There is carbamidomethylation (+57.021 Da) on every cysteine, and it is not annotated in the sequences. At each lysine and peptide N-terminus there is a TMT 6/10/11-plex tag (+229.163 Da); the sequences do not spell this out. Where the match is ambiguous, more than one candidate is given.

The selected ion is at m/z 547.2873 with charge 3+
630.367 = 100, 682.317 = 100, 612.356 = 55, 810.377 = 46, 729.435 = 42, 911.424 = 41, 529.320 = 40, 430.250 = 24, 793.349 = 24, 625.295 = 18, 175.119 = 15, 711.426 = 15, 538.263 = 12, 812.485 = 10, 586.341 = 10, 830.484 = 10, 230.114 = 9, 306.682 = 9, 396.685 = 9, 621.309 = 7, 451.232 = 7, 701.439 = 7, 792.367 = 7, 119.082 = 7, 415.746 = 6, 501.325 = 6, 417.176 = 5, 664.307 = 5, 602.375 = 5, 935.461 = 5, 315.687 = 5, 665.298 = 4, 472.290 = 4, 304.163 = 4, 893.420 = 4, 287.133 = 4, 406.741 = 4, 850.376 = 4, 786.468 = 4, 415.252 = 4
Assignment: AEVTVTQGSSFER, high, 99%
Modifications: only the fixed ones | Chemical formula: C67[13C]4H115N18[15N]O25 | Explained intensity: 87% | Cleavages seen: 11 of 12 | From protein: Polycystin cation channel PKD1/PKD2 domain-containing protein (CHLRE_13g569550v5, A0A2K3CZJ6) | Protein's organism: Chlamydomonas reinhardtii | Observed mass: 1638.840 Da
What each peak is:
- y1, 175.12
- int. TQ, 230.11
- y2-NH3, 287.13
- y2, 304.16
- y7-H2O++, 396.69
- b2, 430.25
- y3, 451.23
- a3, 501.33
- b3, 529.32
- y4, 538.26
- a4, 602.38
- b4-H2O, 612.36
- y5, 625.30
- b4, 630.37
- y6-H2O, 664.31
- y6, 682.32
- a5, 701.44
- b5-H2O, 711.43
- b5, 729.44
- y7-H2O, 792.37
- y7-NH3, 793.35
- y7, 810.38
- b6, 830.48
- y8-H2O, 893.42
- y8, 911.42

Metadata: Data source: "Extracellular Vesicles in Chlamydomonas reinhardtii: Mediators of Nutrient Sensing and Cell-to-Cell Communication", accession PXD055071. Species of origin: Chlamydomonas reinhardtii. Recorded for this sample: material: extracellular vesicles from culture medium. Protease used: trypsin. The fragmentation method was HCD, and the measurements were made on Orbitrap Fusion.